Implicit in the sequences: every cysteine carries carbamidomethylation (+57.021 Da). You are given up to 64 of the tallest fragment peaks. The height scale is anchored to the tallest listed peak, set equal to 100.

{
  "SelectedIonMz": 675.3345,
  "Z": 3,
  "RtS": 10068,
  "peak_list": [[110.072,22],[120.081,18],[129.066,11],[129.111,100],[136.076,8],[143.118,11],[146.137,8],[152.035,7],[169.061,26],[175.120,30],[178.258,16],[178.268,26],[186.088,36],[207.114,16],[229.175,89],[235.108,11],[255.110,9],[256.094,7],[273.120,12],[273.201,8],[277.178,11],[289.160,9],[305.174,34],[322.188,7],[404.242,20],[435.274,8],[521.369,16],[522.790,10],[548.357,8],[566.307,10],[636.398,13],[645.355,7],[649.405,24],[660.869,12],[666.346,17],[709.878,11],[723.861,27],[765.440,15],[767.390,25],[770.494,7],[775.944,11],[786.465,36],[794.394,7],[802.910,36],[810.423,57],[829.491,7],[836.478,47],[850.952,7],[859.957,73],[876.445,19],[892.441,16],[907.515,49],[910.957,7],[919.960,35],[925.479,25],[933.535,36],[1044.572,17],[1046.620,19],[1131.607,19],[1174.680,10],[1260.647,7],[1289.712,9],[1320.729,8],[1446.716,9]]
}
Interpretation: GQSFADEDQLFHTLLFR, 99%
Elemental formula: C92H134N24O28
Intensity explained: 35%
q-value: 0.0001
Source protein: Probable transcriptional regulator protein (RHE_CH00610, Q2KCL0)
Residues: 145-161
Measured neutral mass: 2022.982 Da
Order taken from the database: G1-Q2
Fragment annotation:
175.120	y1
322.188	y2
435.274	y3
548.357	y4
649.405	y5
786.465	y6
933.535	y7
1046.620	y8
1174.680	y9
1289.712	y10
645.355	y10²⁺
709.878	y11²⁺
767.390	y12²⁺
802.910	y13²⁺
876.445	y14²⁺
919.960	y15²⁺
186.088	b2
273.120	b3
794.394	y13-NH3²⁺
910.957	y15-H2O²⁺
169.061	b2-NH3
255.110	b3-H2O
256.094	b3-NH3
110.072	imm(H)
120.081	imm(F)

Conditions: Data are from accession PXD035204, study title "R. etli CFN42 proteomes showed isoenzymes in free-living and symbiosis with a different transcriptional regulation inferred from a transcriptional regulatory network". Sample origin: Rhizobium etli CFN 42. Recorded for this sample: strain: CFN42; material: free-living cells; setting: free-living culture; time: 6 h growth; medium: minimal medium with ammonium chloride and succinate. Protein digestion was performed with trypsin. The mass spectrometer used was LTQ, with HCD as the fragmentation method.